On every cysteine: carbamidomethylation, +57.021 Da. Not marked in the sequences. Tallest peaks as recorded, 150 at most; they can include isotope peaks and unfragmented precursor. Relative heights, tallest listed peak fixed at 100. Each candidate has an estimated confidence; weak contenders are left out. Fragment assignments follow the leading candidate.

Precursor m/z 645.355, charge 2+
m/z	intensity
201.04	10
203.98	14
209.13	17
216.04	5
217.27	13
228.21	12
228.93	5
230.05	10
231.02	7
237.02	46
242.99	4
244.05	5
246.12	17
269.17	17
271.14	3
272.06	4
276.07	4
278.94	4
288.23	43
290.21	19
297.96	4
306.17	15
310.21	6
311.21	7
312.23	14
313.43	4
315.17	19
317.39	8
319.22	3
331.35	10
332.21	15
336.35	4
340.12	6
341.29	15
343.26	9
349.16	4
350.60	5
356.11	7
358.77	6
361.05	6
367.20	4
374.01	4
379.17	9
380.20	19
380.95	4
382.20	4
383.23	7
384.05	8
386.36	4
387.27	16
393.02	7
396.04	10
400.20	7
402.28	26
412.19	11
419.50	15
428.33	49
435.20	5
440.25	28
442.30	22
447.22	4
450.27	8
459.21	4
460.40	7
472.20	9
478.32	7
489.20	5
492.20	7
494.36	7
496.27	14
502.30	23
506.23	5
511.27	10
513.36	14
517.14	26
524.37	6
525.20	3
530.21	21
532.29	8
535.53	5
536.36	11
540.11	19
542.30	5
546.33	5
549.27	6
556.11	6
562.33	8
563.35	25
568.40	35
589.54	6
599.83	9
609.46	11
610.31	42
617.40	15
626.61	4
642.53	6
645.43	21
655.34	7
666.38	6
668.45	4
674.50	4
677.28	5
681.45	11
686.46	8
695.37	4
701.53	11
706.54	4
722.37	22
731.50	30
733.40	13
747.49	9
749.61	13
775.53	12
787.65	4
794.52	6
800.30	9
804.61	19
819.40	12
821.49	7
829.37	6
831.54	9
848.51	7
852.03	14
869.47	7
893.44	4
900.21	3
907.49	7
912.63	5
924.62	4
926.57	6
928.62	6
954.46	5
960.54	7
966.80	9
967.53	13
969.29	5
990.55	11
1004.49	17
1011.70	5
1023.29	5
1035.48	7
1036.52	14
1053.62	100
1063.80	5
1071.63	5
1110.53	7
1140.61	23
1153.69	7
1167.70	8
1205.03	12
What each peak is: 246.12 [y2 +VK], 317.39 [y3 +A], 511.27 [y5 +GH], 568.40 [y6 +G], 681.45 [y7 +L], 341.29 [y7^2], 794.52 [y8 +L], 1053.62 [y11 +SGD], 237.02 [b2 +HV], 496.27 [b5 +SGD], 609.46 [b6 +L], 722.37 [b7 +L], 228.21 [y2-H2O], 1036.52 [y11-NH3], 306.17 [b3-H2O], 209.13 [a2]
Putative peptide: HVSGDLLGGHAVK
Match confidence: 0.98
Competing matches: none in contention
Mods: none
Theoretical neutral mass: 1288.6888 Da
Cleavages seen: 7 of 12
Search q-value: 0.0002
Precursor neutral mass: 1288.695 Da
Order not fixed by the main ion series: H1-V2, S3-D5, G9-H10, V12-K13

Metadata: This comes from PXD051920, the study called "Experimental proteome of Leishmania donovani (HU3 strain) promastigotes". Origin (species): Leishmania donovani. Recorded for this sample: strain: HU3; material: promastigote cells; time: mid-logarithmic growth phase; medium: RPMI with 10% fetal bovine serum and hemin. Cleaved with trypsin. Acquired on LTQ Orbitrap Velos. Fragment masses are of low resolution, good to about 0.5 m/z.